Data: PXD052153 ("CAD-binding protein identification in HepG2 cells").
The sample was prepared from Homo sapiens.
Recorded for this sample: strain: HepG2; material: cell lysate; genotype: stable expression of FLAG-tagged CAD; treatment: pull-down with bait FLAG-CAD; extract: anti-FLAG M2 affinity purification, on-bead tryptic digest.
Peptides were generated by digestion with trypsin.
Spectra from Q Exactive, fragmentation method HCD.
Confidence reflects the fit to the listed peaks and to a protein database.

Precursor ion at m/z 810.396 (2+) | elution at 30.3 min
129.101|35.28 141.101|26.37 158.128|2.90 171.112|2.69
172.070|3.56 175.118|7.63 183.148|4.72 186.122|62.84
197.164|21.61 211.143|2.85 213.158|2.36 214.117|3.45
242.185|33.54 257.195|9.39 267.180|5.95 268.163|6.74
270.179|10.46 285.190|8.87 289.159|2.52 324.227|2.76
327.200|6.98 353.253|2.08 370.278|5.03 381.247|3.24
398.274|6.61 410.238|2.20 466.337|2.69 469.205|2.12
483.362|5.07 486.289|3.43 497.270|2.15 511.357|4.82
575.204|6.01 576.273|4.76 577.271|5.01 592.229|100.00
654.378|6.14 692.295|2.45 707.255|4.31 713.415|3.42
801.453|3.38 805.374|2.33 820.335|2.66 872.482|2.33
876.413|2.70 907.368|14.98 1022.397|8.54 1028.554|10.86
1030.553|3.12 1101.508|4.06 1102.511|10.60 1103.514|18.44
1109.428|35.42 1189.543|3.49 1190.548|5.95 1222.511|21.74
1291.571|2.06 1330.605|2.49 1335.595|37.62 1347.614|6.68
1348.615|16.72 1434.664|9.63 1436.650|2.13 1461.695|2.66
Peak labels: 175.118 (y1 +R), 592.229 (y4 +PC[Carbamidomethyl]C[Carbamidomethyl]), 707.255 (y5 +D), 820.335 (y6 +L), 907.368 (y7 +S), 1022.397 (y8 +D), 1109.428 (y9 +S), 1222.511 (y10 +I), 1335.595 (y11 +L), 1434.664 (y12 +V), 186.122 (b1 +[Carbamidomethyl]-K), 285.190 (b2 +V), 398.274 (b3 +L), 511.357 (b4 +I), 713.415 (b6 +SD), 1028.554 (b9 +SLD), 575.204 (y4-NH3), 267.180 (b2-H2O), 268.163 (b2-NH3), 381.247 (b3-NH3), 158.128 (a1), 257.195 (a2), 370.278 (a3), 483.362 (a4), 213.158 (int VL)
Proposed sequence: [Carbamidomethyl]-KVLISDSLDPC[Carbamidomethyl]C[Carbamidomethyl]R
Match confidence: low
Other contenders: K[Carbamidomethyl]VLISDSLDPC[Carbamidomethyl]C[Carbamidomethyl]R [low]
Protein: D-3-phosphoglycerate dehydrogenase (PHGDH, O43175) | Protein positions: 8-20 | Neutral mass: 1618.777 Da